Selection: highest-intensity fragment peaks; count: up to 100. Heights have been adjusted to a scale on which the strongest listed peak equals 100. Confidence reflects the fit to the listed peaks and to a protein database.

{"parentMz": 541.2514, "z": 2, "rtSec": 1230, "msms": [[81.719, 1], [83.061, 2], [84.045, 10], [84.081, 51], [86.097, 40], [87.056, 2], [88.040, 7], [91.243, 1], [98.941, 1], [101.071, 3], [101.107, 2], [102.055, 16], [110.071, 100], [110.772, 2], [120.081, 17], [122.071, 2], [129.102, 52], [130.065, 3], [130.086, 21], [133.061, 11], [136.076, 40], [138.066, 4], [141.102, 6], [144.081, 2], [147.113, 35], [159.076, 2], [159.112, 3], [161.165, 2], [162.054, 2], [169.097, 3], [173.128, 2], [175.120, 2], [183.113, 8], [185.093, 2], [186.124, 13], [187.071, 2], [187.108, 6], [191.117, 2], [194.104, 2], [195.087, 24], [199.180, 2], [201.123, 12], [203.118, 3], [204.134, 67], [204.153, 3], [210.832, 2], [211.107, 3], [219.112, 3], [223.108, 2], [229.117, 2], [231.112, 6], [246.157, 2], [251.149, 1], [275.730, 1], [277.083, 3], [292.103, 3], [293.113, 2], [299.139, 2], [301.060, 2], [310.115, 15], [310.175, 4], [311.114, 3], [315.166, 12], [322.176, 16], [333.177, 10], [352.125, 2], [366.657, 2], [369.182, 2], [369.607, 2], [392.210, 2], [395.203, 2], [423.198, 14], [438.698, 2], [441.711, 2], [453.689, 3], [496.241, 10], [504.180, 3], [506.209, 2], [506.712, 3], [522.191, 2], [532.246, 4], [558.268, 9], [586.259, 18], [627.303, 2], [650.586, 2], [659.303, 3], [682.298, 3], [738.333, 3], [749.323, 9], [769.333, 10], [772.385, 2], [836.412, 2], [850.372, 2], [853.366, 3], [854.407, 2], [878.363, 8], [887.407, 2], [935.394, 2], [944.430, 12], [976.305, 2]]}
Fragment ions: 147.113: y1 +K; 204.134: y2 +G; 333.177: y3 +E; 496.241: y4 +Y; 659.303: y5 +Y; 772.385: y6 +L; 887.407: y7 +D; 944.430: y8 +G; 195.087: b2 +HG; 310.115: b3 +D; 423.198: b4 +L; 586.259: b5 +Y; 749.323: b6 +Y; 878.363: b7 +E; 935.394: b8 +G; 129.102: y1-H2O; 130.086: y1-NH3; 186.124: y2-H2O; 187.108: y2-NH3; 315.166: y3-H2O; 292.103: b3-H2O; 395.203: a4; 558.268: a5; 850.372: a7; 532.246: precursor-H2O^2; 159.076: int EG-CO; 187.071: int EG; 201.123: int DL-CO; 229.117: int DL; 293.113: int YE; 84.045: imm(E-H2O); 84.081: imm(K-NH3); 86.097: imm(L/I); 88.040: imm(D); 101.107: imm(K); 102.055: imm(E); 110.071: imm(H); 136.076: imm(Y)
Top candidate: HGDLYYEGK
Probability: 0.99
Theoretical neutral mass: 1080.4876 Da
Mass error: +0.6 ppm
Intensity explained: 76%
Neutral mass: 1080.488 Da

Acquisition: organism=Homo sapiens. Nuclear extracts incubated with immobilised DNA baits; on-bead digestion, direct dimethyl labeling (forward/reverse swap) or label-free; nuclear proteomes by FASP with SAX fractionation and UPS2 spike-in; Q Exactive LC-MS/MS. Sample conditions: material: peripheral blood mononuclear cell nuclear extract; treatment: none (nuclear proteome); extract: nuclear extract, FASP digest; method: label-free, SAX fractionation; fraction: SAX pH 5. Fragmented by HCD.